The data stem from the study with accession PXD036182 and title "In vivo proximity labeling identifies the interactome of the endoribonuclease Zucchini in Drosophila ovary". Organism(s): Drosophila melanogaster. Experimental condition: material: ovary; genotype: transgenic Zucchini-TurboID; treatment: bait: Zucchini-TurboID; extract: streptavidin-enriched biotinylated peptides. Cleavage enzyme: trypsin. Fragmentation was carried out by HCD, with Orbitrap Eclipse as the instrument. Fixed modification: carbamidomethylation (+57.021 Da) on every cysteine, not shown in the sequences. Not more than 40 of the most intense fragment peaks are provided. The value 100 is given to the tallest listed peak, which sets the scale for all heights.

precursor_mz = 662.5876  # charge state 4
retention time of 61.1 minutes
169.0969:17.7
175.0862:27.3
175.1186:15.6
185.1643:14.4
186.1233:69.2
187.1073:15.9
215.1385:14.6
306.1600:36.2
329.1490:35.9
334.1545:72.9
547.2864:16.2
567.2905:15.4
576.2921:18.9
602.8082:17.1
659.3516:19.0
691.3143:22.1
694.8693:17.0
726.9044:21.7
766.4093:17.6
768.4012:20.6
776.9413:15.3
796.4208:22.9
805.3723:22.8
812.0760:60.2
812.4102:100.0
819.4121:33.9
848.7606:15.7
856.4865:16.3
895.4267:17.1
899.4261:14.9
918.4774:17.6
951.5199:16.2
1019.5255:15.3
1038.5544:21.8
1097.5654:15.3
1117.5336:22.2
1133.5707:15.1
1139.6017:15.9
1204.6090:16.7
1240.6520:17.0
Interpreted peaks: y1 at 175.1186, y5 at 576.2921, y6 at 691.3143, y7 at 819.4121, y8 at 918.4774, y9 at 1019.5255, y10 at 1133.5707, y10(2+) at 567.2905, y11 at 1204.6090, y11(2+) at 602.8082, y12(2+) at 659.3516, y13(2+) at 694.8693, y14(2+) at 768.4012, y21(3+) at 812.0760, a2 at 186.1233, y21(3+) isotope at 812.4102
Candidate: NVSTLRDYYFALANTVKDNMVGR
Estimated probability: 0.99
Precursor error: -0.4 ppm; Bond coverage: 12 of 22; Species: Drosophila melanogaster; Neutral mass: 2646.321 Da